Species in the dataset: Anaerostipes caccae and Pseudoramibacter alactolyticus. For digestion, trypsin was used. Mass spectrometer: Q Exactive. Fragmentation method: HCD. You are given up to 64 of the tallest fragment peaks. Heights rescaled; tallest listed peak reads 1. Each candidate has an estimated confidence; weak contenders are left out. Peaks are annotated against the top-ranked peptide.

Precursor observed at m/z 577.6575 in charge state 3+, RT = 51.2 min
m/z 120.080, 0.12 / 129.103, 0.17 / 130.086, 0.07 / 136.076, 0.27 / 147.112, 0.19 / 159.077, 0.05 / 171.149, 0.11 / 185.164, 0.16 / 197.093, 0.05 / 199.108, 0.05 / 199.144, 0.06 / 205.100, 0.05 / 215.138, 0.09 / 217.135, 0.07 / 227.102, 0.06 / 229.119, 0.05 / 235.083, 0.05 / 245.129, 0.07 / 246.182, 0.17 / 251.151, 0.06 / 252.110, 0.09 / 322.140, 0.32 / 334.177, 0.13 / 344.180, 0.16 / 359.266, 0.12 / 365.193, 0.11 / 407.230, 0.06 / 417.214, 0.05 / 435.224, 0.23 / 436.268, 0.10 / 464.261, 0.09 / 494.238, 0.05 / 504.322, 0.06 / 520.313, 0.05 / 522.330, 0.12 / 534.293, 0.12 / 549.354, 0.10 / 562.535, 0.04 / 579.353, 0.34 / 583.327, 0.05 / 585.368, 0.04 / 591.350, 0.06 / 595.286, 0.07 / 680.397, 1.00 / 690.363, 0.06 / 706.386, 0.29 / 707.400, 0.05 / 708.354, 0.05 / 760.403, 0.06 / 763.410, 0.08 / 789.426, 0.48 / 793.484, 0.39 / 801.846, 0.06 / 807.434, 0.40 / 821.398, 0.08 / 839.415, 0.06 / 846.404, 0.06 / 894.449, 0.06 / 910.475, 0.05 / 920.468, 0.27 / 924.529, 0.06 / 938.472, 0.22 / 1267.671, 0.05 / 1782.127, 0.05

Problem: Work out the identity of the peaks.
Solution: 129.103 [y1-18]; 130.086 [y1-17]; 136.076 [Imm-Y]; 147.112 [y1]; 159.077 [int. TG]; 185.164 [a2]; 215.138 [int. IT]; 246.182 [y2]; 251.151 [int. HL]; 252.110 [int. NH]; 322.140 [int. TGY]; 334.177 [int. GYL]; 344.180 [int. LET]; 359.266 [y3]; 365.193 [int. INH]; 435.224 [int. ITGY]; 436.268 [a4]; 464.261 [b4]; 494.238 [int. NHLE]; 504.322 [y4-18]; 522.330 [y4]; 579.353 [y5]; 680.397 [y6]; 706.386 [b6]; 789.426 [b7-18]; 793.484 [y7]; 807.434 [b7]; 910.475 [a8]; 920.468 [b8-18]; 924.529 [y8]; 938.472 [b8]

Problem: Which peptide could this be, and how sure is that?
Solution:
1. VINHLETMITGYLVK (confidence 99%)